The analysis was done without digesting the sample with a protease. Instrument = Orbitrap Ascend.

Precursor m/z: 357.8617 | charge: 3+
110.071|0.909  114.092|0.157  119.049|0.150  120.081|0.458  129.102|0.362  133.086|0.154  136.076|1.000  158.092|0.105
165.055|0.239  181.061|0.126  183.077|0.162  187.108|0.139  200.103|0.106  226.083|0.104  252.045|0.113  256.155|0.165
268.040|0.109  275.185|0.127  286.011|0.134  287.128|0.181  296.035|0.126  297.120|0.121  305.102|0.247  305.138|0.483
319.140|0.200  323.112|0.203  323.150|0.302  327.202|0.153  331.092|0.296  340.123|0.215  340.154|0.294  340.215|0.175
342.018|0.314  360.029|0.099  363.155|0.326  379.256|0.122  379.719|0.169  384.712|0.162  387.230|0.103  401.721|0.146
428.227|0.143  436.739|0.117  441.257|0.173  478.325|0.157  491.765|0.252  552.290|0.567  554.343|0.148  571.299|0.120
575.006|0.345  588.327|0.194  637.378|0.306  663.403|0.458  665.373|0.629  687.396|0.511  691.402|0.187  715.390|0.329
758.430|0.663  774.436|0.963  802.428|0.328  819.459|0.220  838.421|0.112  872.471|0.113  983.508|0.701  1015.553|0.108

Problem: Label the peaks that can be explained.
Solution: 319.140: y2 +HY, 588.327: y4 +RL, 687.396: y5 +V, 758.430: y6 +A, 379.719: y6 2+, 872.471: y7 +N, 436.739: y7 2+, 200.103: b2 +AQ, 571.299: y4-NH3, 428.227: y7-NH3 2+, 983.508: y8-NH3, 183.077: b2-NH3, 297.120: b3-NH3, 441.257: int. NAVR, 110.071: H immonium, 136.076: Y immonium

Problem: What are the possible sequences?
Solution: AQNAVRLHY (99%)

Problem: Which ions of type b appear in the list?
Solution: b2.

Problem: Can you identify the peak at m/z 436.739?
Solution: m/z 436.739, ion y7 2+, the last 7 residues (NAVRLHY), charge 2+.

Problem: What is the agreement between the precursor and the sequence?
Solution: Compared with the calculated m/z (357.8613), the error amounts to +1.1 ppm.

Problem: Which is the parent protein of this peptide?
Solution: Catenin beta-1 (CTNNB1, P35222), residues 481 to 489.